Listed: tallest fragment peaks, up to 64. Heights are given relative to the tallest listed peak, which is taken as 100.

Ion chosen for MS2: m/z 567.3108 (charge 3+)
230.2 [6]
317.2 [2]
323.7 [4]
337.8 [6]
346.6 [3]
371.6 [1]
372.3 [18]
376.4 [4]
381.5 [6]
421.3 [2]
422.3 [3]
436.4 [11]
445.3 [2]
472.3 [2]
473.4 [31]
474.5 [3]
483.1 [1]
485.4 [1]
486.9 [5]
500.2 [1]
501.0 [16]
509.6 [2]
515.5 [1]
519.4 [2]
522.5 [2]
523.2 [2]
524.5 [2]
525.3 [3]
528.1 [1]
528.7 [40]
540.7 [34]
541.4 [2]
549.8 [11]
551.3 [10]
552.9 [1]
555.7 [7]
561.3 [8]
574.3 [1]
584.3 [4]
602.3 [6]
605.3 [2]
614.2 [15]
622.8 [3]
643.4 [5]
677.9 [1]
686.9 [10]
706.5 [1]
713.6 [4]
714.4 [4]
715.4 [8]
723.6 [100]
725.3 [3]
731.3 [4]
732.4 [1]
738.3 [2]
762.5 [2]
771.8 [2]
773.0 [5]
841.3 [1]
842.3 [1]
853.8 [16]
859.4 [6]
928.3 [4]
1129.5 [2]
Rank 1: [TMT6plex]-SK[TMT6plex]S[Phospho]QEEPK[TMT6plex]
Estimated confidence: 0.98
Other contenders: none
Mods: a TMT 6/10/11-plex tag on the N-terminus, a TMT 6/10/11-plex tag on K2, phosphorylation on S3 and a TMT 6/10/11-plex tag on K8 | Error: -3.3 ppm | Matched intensity: 40% | Cleavages seen: 6 of 7 | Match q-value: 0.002 | Protein match: Bcl-2-associated transcription factor 1 (BCLAF1, Q9NYF8) | Protein's organism: Homo sapiens
Assignments: 337.8 b2 2+, 372.3 b3-H3PO4 2+, 376.4 y1, 436.4 b4-H3PO4 2+, 473.4 y2, 474.5 y2 M+1, 501.0 b5-H3PO4 2+, 540.7 b5-H2O 2+, 549.8 b5 2+, 561.3 p-H2O 3+, 584.3 y3-H2O, 602.3 y3, 614.2 b6 2+ or b7-H3PO4 2+, 643.4 y7-H3PO4 2+, 731.3 y4, 732.4 y4 M+1, 859.4 y5, 928.3 y6-H3PO4, 1129.5 b6-H3PO4

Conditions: Biological source: Homo sapiens. Sample conditions: strain: HEK293T; material: cells; extract: phosphopeptide enrichment (Fe-NTA); fraction: 2. Cleaved with trypsin. Instrument: Orbitrap Fusion Lumos; fragmentation: CID. Fragment m/z values are accurate only to about 0.5.